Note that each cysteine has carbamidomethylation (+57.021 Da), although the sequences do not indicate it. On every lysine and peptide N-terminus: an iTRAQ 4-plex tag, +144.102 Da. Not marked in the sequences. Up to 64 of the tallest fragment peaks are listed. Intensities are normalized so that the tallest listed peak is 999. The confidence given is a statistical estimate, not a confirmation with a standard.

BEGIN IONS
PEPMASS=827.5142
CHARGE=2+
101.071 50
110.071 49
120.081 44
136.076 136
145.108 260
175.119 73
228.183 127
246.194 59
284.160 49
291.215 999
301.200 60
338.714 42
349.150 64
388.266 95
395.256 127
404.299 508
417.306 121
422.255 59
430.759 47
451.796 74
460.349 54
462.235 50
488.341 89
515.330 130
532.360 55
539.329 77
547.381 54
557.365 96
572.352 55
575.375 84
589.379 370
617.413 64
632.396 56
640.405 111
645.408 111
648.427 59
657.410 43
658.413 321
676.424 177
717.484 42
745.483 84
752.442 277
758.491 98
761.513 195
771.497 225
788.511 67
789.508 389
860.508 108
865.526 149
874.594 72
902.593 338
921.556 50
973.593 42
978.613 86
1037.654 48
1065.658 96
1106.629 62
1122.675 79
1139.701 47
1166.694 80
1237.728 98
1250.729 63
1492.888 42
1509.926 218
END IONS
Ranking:
1. KASTLLYGQLK [almost certain]
Monoisotopic mass: 1653.0191 Da; Intensity explained: 75%; Bond coverage: 10 of 10
Explained peaks:
m/z 291.215: y1
m/z 404.299: y2
m/z 789.508: b5
m/z 589.379: y4
m/z 902.593: b6
m/z 658.413: b4-H2O
m/z 752.442: y5
m/z 145.108: intact tag
m/z 771.497: b5-H2O
m/z 761.513: a5
m/z 676.424: b4
m/z 865.526: y6
m/z 136.076: imm. Y
m/z 515.330: y3-NH3
m/z 395.256: b5²⁺
m/z 417.306: b1
m/z 1237.728: y10
m/z 557.365: b3-H2O
m/z 1065.658: b7
m/z 488.341: b2
m/z 978.613: y7
m/z 575.375: b3
m/z 1166.694: y9
m/z 1122.675: b8
m/z 451.796: b6²⁺
m/z 874.594: a6
m/z 349.150: int(YGQ)
m/z 1250.729: b9
m/z 648.427: a4
m/z 532.360: y3
m/z 572.352: y4-NH3
m/z 460.349: a2
m/z 547.381: a3
m/z 462.235: int(LYGQ)
m/z 101.071: imm. Q
m/z 1037.654: a7

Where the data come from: The material is from Mus musculus. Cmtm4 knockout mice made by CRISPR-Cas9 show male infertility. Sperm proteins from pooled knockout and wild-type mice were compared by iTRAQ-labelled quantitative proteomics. Recorded for this sample: material: sperm; itraq mix: Cmtm4 knockout and wild type. Protein cleavage by trypsin. The data come from Q Exactive.